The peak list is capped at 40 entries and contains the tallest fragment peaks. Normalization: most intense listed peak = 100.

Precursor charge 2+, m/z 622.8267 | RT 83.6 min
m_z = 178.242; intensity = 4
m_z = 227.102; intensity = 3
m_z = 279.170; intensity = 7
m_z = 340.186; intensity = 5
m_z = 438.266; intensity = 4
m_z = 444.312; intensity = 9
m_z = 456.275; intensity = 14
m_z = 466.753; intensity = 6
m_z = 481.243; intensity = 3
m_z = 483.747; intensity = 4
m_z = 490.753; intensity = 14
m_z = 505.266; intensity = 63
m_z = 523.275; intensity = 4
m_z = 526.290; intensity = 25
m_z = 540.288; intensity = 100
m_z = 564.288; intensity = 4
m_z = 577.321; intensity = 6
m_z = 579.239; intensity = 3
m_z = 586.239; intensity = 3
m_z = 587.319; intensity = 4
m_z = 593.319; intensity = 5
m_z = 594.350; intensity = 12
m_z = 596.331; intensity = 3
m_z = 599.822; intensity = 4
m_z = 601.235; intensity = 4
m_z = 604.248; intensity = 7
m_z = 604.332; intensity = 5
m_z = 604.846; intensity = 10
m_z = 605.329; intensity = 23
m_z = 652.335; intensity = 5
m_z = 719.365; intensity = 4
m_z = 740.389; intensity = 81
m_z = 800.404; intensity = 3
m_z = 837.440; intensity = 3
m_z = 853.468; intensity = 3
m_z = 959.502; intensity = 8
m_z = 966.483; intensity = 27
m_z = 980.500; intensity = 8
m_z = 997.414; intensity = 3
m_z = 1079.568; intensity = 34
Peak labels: 227.102 -> int PE; 279.170 -> y2; 340.186 -> int PEL; 483.747 -> b8(2+); 505.266 -> y4; 540.288 -> b9(2+); 564.288 -> y9-18(2+); 593.319 -> b5; 652.335 -> y5; 740.389 -> b6; 837.440 -> b7; 959.502 -> y8; 966.483 -> b8; 1079.568 -> b9
Peptide: VWVHAFPELF
Assignment confidence: very high
Molecular formula: C64H85N13O13; Calculated monoisotopic mass: 1243.6390 Da; Error: -0.1 ppm; Backbone bonds with an ion: 6 of 9; Protein: Ataxin-10 (ATXN10, Q9UBB4); Measured neutral mass: 1243.639 Da

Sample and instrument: Source organism: Homo sapiens. Sample conditions: material: CD34-enriched hematopoietic progenitor cells from mobilized blood; clinical group: benign (no hematological malignancy); extract: HLA class I peptides (W6/32 immunoaffinity); method: nano-LC-MS/MS, Orbitrap Fusion Lumos, CID, positive. There was no protease digestion in this experiment. Fragmentation mode: CID.